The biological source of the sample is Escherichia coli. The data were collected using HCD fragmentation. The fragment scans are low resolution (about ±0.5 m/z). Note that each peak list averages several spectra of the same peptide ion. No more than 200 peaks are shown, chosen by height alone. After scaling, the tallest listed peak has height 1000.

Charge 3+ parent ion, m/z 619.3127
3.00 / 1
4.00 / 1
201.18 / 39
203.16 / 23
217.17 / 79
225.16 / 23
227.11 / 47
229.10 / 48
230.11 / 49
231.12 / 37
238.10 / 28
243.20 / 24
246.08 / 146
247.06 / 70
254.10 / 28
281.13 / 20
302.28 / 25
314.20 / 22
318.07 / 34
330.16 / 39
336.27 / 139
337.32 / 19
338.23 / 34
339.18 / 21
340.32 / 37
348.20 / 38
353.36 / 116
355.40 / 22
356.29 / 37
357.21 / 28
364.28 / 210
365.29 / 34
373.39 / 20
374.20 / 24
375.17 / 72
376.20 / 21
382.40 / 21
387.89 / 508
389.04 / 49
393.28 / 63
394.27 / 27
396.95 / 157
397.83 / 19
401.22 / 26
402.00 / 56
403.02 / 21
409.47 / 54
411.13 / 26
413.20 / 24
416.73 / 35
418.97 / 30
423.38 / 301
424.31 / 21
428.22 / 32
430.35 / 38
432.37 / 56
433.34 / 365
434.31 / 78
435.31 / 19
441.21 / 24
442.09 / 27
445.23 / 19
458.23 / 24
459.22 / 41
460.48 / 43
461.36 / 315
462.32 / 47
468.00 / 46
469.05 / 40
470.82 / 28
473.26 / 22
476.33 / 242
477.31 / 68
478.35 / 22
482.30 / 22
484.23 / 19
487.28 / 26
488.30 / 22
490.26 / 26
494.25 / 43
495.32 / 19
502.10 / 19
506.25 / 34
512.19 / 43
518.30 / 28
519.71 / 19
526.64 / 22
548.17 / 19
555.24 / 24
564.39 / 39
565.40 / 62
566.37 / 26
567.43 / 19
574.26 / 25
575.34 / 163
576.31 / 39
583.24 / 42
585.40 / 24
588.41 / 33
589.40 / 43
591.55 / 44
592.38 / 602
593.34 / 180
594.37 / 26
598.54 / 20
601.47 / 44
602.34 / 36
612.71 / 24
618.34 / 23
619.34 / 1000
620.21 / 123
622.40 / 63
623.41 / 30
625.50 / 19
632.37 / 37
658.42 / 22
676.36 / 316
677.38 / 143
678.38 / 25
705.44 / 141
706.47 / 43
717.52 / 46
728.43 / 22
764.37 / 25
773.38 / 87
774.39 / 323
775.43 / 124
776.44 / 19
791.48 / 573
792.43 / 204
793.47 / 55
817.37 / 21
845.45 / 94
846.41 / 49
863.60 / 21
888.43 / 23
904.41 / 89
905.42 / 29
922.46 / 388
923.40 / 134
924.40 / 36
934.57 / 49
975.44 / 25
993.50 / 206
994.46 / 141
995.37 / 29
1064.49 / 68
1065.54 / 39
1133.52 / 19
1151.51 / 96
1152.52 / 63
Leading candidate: L(+6.02)N(+0.98)IPM(+15.99)LSAAMDTVTEAR (confidence 99%)
Cleavages seen: 13 of 16; From protein: Inosine-5'-monophosphate dehydrogenase (guaB, P0ADG7); Position in protein: 40-56; Organism: Escherichia coli
Fragment assignments:
ion	m/z
y2	246.08
y3	375.17
y4	476.33
y5	575.34
y6	676.36
y7	791.48
y8	922.46
y9	993.50
y10	1064.49
y11	1151.51
b3	348.20
b4	445.23
b5	592.38
b6	705.44
b6 2+	353.36
b8 2+	432.37
b9	934.57
y4-H2O	458.23
y6-H2O	658.42
y7-H2O	773.38
y8-H2O	904.41
b2-H2O	217.17
b8-H2O	845.45
b8-H2O 2+	423.38
b7-H2O or y7-NH3	774.39
y3 isotope	376.20
y4 isotope	477.31
b5 isotope	593.34
y6 isotope	677.38
b8-H2O isotope	846.41
y8 isotope	923.40
y9 isotope	994.46
y11 isotope	1152.52